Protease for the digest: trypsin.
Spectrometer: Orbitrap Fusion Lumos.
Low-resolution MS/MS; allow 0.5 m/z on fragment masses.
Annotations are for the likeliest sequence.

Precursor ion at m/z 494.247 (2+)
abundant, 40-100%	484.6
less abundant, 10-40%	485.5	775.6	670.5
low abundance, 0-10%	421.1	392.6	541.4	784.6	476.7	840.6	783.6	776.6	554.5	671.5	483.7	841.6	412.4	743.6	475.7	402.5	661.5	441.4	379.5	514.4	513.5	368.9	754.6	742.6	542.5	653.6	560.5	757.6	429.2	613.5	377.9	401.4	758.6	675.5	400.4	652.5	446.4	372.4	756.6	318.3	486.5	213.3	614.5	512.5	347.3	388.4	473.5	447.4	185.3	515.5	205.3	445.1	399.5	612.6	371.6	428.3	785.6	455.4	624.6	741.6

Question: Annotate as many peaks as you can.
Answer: 412.4: y4; 541.4: y5; 670.5: y6; 783.6: y7; 840.6: y8; 421.1: y8++; 784.6: b7; 841.6: b8; 652.5: y6-H2O; 653.6: y6-NH3; 756.6: a7; 542.5: y5 isotope; 671.5: y6 isotope; 785.6: b7 isotope

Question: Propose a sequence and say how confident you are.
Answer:
1) FGLEEAHGK: almost certain, 99%

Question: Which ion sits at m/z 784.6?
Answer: m/z 784.6 = b7; the first 7 residues (FGLEEAH), charge 1+.

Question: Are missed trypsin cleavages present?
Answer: There are none.

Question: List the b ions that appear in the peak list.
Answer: b7 and b8.

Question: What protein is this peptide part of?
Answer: Nudix hydrolase domain-containing protein (SELMODRAFT_183198, D8SVX5), residues 651 to 659 (other genes whose proteins hold it: 1).